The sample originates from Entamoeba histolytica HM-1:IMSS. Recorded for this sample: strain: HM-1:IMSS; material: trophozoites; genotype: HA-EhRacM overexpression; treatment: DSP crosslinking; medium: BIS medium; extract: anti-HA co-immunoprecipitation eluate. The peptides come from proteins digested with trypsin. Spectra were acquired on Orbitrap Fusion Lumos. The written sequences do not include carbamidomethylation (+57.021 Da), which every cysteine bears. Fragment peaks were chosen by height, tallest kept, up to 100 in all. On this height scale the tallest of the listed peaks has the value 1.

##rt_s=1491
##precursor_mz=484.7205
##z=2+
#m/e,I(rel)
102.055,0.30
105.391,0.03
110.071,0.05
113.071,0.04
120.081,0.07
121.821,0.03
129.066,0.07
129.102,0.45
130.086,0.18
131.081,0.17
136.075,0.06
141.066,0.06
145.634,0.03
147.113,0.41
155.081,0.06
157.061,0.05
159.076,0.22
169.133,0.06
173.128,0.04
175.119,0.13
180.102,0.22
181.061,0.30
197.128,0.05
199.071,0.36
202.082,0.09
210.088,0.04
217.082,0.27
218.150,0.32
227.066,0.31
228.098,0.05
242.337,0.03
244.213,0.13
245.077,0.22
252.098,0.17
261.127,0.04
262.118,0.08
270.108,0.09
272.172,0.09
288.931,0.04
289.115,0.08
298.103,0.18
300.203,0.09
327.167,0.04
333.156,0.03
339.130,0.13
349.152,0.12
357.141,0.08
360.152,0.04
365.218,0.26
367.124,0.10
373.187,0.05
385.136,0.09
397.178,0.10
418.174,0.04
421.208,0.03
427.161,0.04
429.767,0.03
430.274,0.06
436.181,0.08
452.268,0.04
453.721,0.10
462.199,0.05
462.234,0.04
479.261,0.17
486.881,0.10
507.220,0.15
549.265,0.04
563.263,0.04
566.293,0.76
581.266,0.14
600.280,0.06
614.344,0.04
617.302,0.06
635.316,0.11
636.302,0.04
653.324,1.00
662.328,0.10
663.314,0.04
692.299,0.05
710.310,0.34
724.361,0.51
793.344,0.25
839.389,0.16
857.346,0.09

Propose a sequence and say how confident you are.
* EDASSNFAK - 0.99

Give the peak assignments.
653.324 y6, 566.293 y5, 724.361 y7, 129.102 y1-18, 147.113 y1, 218.150 y2, 227.066 b2-18, 102.055 a1, 217.082 a2, 365.218 y3, 245.077 b2, 159.076 int(AS), 298.103 b3-18, 130.086 y1-17, 479.261 y4, 131.081 int(AS-28), 839.389 y8, 349.152 int(SNF), 635.316 y6-18, 385.136 b4-18, 202.082 int(SN), 289.115 int(SSN), 436.181 int(SSNF), 262.118 int(NF), 120.081 imm(F), 141.066 int(AS-18), 549.265 y5-17, 360.152 int(ASSN), 462.234 y4-17, 636.302 y6-17, 327.167 y6^2, 333.156 int(NFA)

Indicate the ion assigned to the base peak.
The signal at m/z 653.324 corresponds to y6, namely the last 6 residues (SSNFAK), charge 1+.

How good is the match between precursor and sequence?
The computed m/z is 484.7196; the error is therefore +1.8 ppm.

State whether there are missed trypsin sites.
Count: 0.

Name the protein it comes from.
Tubulin alpha chain (A-TUB, P31017), residues 103 to 111 (shared; other genes: 1).